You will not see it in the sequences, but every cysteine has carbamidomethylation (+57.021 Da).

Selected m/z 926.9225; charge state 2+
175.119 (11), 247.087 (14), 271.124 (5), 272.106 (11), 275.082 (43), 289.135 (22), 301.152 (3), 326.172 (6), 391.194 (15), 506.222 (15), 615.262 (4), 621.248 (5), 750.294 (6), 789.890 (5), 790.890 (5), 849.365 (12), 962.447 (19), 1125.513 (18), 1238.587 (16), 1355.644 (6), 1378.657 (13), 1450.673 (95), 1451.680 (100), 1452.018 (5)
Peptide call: GGCKPDLYLVEDDSER
Confidence in the match: 0.99
Modified residues: only the fixed ones; Elemental formula: C77H121N21O30S; Calculated mass: 1851.8309 Da; Error: -0.2 ppm; Share of listed intensity explained: 89%; Backbone bonds with an ion: 11 of 15; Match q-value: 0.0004; Measured neutral mass: 1851.830 Da
Explained peaks: 175.119: y1 | 391.194: y3 | 506.222: y4 | 621.248: y5 | 750.294: y6 | 849.365: y7 | 962.447: y8 | 1125.513: y9 | 1238.587: y10 | 1450.673: y12 | 789.890: y13++ | 275.082: b3 | 615.262: b6 | 247.087: a3 | 289.135: internal CK | 326.172: internal PDL | 1451.680: y12 isotope

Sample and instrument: Sample conditions: organism: Thalassiosira pseudonana; strain: CCMP1335; material: whole cells; treatment: cobalt added (no zinc); time: log phase; medium: EDTA-buffered trace metal seawater medium. Protease used: trypsin. For these measurements the instrument was Q Exactive.